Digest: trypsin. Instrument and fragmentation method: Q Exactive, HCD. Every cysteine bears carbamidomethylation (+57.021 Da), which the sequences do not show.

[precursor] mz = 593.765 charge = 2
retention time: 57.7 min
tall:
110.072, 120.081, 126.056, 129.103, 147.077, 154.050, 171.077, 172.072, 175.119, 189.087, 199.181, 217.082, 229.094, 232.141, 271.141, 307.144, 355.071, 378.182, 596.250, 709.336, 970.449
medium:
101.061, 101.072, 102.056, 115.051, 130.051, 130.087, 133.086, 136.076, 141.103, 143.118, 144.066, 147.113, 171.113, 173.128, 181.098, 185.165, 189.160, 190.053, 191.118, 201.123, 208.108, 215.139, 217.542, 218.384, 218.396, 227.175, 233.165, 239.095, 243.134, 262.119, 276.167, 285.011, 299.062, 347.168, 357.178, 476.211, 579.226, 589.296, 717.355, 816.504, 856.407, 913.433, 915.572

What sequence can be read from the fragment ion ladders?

Precursor m/z = 593.765, charge = 2+, neutral mass = 1185.515 Da.

y series, read from the C-terminus, starting from water plus a proton (19.018):
y1 147.113: +128.095 = K
y2 307.144: +160.031 = C(+57.02)
y3 378.182: +71.038 = A
y ion 596.250: +218.068 = a gap that could be A + M(+15.99), or M + S
y ion 709.336: +113.086 = L/I
y ion 856.407: +147.071 = F
y ion 913.433: +57.026 = G
y ion 970.449: +57.016 = G
Going from the last y ion to the whole peptide (MH+): 216.07 = a gap that could be D + T, or E + S

From these steps alone: [216.07 Da]GGFL[218.068 Da]ACK. L = Leu or Ile.

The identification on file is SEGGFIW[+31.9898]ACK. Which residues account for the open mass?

216.07 = SE (calculated 216.075)
218.068 = W[+31.9898] (calculated 218.069)
The whole peptide comes to 1185.512 Da, against 1185.515 measured.

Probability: 0.90
Peak assignments: 102.056 is immonium E, 120.081 is immonium F, 129.103 is y1-H2O, 130.087 is y1-NH3, 147.113 is y1, 189.087 is a2, 217.082 is b2, 262.119 is int. GGF, 307.144 is y2, 378.182 is y3, 579.226 is y4-NH3, 596.250 is y4, 709.336 is y5, 856.407 is y6, 913.433 is y7, 970.449 is y8